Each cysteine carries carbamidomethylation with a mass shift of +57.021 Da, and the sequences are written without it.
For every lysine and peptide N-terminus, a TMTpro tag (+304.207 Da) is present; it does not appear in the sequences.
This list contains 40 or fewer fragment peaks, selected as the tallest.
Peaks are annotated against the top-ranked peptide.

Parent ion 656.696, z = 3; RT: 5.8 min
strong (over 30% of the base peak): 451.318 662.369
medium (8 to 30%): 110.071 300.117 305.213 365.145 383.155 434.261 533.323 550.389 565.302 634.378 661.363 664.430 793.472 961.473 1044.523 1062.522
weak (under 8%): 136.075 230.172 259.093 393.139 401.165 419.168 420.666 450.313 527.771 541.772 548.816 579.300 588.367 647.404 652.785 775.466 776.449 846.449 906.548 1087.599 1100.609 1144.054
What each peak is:
  662.369 b3
  451.318 y1
  1044.523 b7-H2O
  793.472 y4
  300.117 PSD internal
  533.323 b2
  550.389 y2
  1062.522 b7
  664.430 y3
  305.213 whole tag
  961.473 b6
  434.261 b1
  634.378 a3
  846.449 b5
  776.449 y4-NH3
  647.404 y3-NH3
  906.548 y5
  775.466 y4-H2O
  401.165 PSDT internal
Hits:
  EVEPSDTIENVK: secure, 99%
Modified residues: only the fixed ones; Explained intensity: 69%; Precursor neutral mass: 1967.066 Da; Stretches of unproven order: P4-S5

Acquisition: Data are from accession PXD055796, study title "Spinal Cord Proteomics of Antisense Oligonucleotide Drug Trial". The sample was prepared from Homo sapiens. Sample conditions: run type: fraction series; material: spinal cord tissue; extract: high-pH reversed-phase peptide fraction; fraction: 43. The proteins had been digested by trypsin. Recorded with HCD fragmentation (instrument: Orbitrap Astral).